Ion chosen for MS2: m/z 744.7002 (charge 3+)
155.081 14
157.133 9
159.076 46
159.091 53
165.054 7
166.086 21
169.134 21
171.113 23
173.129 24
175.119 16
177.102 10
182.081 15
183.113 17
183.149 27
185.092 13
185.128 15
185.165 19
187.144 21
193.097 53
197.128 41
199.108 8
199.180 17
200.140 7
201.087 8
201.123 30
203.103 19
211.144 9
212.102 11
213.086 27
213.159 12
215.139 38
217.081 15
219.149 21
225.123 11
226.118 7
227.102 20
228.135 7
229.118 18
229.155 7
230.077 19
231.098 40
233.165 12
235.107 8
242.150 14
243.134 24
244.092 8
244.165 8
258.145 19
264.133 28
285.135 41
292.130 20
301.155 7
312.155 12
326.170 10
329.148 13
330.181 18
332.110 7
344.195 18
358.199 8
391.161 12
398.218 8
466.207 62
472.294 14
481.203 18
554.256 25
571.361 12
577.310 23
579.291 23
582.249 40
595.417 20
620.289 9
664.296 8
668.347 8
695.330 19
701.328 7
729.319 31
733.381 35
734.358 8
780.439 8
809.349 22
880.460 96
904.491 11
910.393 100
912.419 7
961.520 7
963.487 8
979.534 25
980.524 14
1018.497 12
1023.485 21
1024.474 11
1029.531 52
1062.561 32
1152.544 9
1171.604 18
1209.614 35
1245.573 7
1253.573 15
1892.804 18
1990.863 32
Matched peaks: 182.081: y1 +Y, 329.148: y2 +F, 466.207: y3 +H, 579.291: y4 +L, 809.349: y6 +DD, 910.393: y7 +T, 1023.485: y8 +I, 1152.544: y9 +E, 1253.573: y10 +T, 159.076: b2 +SA, 733.381: b7, 880.460: b8 +F, 979.534: b9 +V, 1209.614: b11 +TE, 391.161: b4-H2O, 358.199: b7-H2O++, 961.520: b9-H2O, 1062.561: b10-H2O, 332.110: int(TDD), 344.195: int(PVF), 398.218: int(LHF), 472.294: int(KPVF), 481.203: int(DDLH)
Assignment: SASYKPVFVTEITDDLHFY
Certainty: almost certain
Chemical formula: C105H150N22O32
Calculated mass: 2231.0787 Da
Precursor error: +0.1 ppm
Matched intensity: 32%
Protein match: Staphylococcal nuclease domain-containing protein 1 (Snd1, Q78PY7)
Protein positions: 679-697
Taxon: Mus musculus
Neutral mass: 2231.079 Da
Peptide ends: one end was not made by the enzyme

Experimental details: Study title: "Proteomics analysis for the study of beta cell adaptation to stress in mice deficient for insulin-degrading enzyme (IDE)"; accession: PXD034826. The sample analysed here came from Mus musculus. Experimental condition: strain: NOD; material: pancreatic islets. Proteolysis was carried out with trypsin. Spectrometer: timsTOF. Note that fragments of known charge are reported as if singly charged.